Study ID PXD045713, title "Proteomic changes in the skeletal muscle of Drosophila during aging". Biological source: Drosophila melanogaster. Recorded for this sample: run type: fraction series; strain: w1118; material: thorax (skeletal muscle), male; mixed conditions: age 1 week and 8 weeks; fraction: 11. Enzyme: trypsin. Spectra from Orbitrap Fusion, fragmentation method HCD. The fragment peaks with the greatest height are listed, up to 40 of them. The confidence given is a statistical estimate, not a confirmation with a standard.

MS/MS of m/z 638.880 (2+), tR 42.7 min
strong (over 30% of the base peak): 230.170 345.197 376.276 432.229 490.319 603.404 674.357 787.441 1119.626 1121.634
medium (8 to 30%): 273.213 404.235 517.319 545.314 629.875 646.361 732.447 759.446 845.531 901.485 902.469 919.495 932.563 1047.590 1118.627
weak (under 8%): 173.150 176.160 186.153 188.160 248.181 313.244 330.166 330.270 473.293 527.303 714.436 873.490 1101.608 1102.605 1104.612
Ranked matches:
1. [+229.1629]-DSLEINK[+229.1629] (0.99)
Modified residues: a TMT 6/10/11-plex tag on the N-terminus and a TMT 6/10/11-plex tag on K7
Elemental formula: C50[13C]8H99N11[15N]2O18
Theoretical neutral mass: 1275.7440 Da
Matched intensity: 73%
Bond coverage: 6 of 6
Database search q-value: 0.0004
Stretches of unproven order: none
Peak identities: 376.276 (y1), 490.319 (y2), 603.404 (y3), 732.447 (y4), 845.531 (y5), 932.563 (y6), 345.197 (b1), 432.229 (b2), 545.314 (b3), 674.357 (b4), 787.441 (b5), 901.485 (b6), 473.293 (y2-NH3), 714.436 (y4-H2O), 527.303 (b3-H2O), 404.235 (a2), 517.319 (a3), 646.361 (a4), 759.446 (a5), 873.490 (a6), 629.875 (p-H2O++), 330.166 (int. SLE), 230.170 (cleaved tag)